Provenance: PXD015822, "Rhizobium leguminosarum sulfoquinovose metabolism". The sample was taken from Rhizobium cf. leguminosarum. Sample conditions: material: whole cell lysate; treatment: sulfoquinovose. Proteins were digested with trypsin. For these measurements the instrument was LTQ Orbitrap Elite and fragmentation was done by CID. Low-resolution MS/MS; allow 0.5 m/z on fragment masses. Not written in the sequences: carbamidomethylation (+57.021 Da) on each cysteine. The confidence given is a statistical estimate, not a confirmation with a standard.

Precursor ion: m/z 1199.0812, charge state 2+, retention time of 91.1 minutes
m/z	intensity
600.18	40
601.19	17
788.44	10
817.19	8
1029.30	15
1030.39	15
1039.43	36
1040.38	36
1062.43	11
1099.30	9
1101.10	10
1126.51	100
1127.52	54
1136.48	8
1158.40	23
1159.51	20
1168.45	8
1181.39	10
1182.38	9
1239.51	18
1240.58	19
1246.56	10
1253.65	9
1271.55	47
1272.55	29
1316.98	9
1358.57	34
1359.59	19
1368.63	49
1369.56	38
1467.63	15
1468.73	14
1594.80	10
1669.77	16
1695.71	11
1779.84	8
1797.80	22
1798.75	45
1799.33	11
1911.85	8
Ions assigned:
600.18	y5
1039.43	y9
1126.51	y10
1239.51	y11
1368.63	y12
1467.63	y13
1695.71	y15
817.19	b8
1029.30	b10
1158.40	b11
1271.55	b12
1358.57	b13
1797.80	b17
1253.65	b12-H2O
1779.84	b17-H2O
601.19	y5 isotope
1127.52	y10 isotope
1159.51	b11 isotope
1272.55	b12 isotope
1359.59	b13 isotope
1369.56	y12 isotope
1468.73	y13 isotope
Matches: {"MAEEAGLDLVEISPNVEPPVCK": "90%"}
Mods: only the fixed ones | Formula: C103H169N25O36S2 | Neutral mass: 2396.148 Da